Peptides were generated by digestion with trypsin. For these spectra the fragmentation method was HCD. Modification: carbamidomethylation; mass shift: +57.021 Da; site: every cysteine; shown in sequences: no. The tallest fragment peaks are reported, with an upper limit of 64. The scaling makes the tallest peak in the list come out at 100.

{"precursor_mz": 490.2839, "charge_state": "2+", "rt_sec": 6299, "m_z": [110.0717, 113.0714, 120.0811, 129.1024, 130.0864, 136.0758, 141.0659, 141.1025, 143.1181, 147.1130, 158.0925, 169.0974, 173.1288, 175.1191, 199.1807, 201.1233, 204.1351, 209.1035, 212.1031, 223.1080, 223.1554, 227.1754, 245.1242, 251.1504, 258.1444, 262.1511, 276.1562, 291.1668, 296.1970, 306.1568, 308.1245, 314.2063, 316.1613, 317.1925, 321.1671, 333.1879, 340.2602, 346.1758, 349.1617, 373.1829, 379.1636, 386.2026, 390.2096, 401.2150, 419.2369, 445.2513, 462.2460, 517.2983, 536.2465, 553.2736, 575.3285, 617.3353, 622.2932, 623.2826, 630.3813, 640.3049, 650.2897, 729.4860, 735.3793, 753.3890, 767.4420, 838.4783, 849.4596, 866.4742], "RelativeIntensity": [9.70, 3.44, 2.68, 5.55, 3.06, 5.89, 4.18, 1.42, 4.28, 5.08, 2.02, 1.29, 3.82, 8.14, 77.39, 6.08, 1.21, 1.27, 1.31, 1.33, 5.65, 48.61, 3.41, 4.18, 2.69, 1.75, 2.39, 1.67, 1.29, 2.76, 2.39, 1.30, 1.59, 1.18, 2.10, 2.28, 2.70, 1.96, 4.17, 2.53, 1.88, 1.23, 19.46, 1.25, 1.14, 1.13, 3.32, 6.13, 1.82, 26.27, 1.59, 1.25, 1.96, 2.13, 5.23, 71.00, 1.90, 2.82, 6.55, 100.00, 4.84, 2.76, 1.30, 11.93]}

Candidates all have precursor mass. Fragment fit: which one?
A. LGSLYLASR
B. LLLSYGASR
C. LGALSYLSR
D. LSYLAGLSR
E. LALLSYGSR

Candidate B: LLLSYGASR.

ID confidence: confident
Fragment ions:
- imm(Y), 136.0758
- y1-NH3+, 158.0925
- LS-CO internal, 173.1288
- y1+, 175.1191
- a2+, 199.1807
- LS internal, 201.1233
- b2+, 227.1754
- y2-NH3+, 245.1242
- y2+, 262.1511
- LLS-H2O internal, 296.1970
- SYG internal, 308.1245
- LLS internal, 314.2063
- y3-NH3+, 316.1613
- y3+, 333.1879
- b3+, 340.2602
- y4-NH3+, 373.1829
- SYGA internal, 379.1636
- y4+, 390.2096
- y5-NH3+, 536.2465
- y5+, 553.2736
- y6-H2O+, 622.2932
- y6-NH3+, 623.2826
- y6+, 640.3049
- y7-H2O+, 735.3793
- y7+, 753.3890
- y8+, 866.4742